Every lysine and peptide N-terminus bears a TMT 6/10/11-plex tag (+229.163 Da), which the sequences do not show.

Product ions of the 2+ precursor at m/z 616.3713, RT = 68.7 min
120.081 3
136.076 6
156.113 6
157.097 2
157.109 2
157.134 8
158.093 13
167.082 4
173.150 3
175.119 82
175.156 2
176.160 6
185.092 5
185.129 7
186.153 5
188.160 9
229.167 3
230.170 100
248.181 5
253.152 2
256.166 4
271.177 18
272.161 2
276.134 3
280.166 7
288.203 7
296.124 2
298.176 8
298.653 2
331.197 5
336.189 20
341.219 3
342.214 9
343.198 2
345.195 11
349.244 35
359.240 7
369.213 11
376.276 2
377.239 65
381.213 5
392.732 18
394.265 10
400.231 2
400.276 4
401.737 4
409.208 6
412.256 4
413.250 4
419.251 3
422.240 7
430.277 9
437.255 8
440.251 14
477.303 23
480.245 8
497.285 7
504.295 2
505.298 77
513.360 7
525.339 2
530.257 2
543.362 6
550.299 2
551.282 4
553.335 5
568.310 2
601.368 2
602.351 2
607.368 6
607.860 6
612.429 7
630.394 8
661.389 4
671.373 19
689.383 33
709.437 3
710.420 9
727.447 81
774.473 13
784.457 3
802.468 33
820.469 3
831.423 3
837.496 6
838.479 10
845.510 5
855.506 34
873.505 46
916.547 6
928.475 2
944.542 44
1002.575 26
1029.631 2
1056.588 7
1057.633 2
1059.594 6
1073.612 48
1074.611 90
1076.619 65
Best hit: FQPSLAAIR
Estimated confidence: firm
Modifications: only the fixed ones
Theoretical neutral mass: 1230.7287 Da
Share of listed intensity explained: 67%
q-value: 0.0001
Ion assignments:
m/z 120.081: Imm-F
m/z 157.097: PS-CO internal
m/z 157.109: y(1)-H2O+
m/z 157.134: LA-CO internal
m/z 158.093: y(1)-NH3+
m/z 167.082: PS-H2O internal
m/z 175.119: y(1)+
m/z 185.092: PS internal
m/z 185.129: LA internal
m/z 230.170: whole tag
m/z 256.166: LAA internal
m/z 271.177: y(2)-NH3+
m/z 272.161: SLA internal
m/z 280.166: PSL-H2O internal
m/z 288.203: y(2)+
m/z 298.176: PSL internal
m/z 342.214: y(3)-NH3+
m/z 343.198: SLAA internal
m/z 349.244: a(1)+
m/z 359.240: y(3)+
m/z 369.213: PSLA internal
m/z 377.239: b(1)+
m/z 413.250: y(4)-NH3+
m/z 419.251: y(8)-H2O++
m/z 430.277: y(4)+
m/z 440.251: PSLAA internal
m/z 477.303: a(2)+
m/z 505.298: b(2)+
m/z 543.362: y(5)+
m/z 553.335: PSLAAI internal
m/z 602.351: b(3)+
m/z 607.368: precursor-H2O++
m/z 607.860: precursor-NH3++
m/z 630.394: y(6)+
m/z 661.389: a(4)+
m/z 671.373: b(4)-H2O+
m/z 689.383: b(4)+
m/z 709.437: y(7)-H2O+
m/z 710.420: y(7)-NH3+
m/z 727.447: y(7)+
m/z 774.473: a(5)+
m/z 784.457: b(5)-H2O+
m/z 802.468: b(5)+
m/z 837.496: y(8)-H2O+
m/z 838.479: y(8)-NH3+
m/z 845.510: a(6)+
m/z 855.506: y(8)+
m/z 873.505: b(6)+
m/z 916.547: a(7)+
m/z 944.542: b(7)+
m/z 1029.631: a(8)+
m/z 1057.633: b(8)+
Further peaks fit a co-eluting peptide: VALVYGQM[Oxidation]NEPPGAR (3+, m/z 616.33): y(4)+ 400.231, b(2)+ 400.276, y(5)+ 497.285, b(3)+ 513.360, b(4)+ 612.429

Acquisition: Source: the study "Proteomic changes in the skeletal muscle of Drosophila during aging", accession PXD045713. Species sampled: Drosophila melanogaster. Sample details: run type: fraction series; strain: w1118; material: thorax (skeletal muscle), male; mixed conditions: age 1 week and 8 weeks; fraction: 6. Digestion was done with trypsin. Acquisition: HCD on Orbitrap Fusion.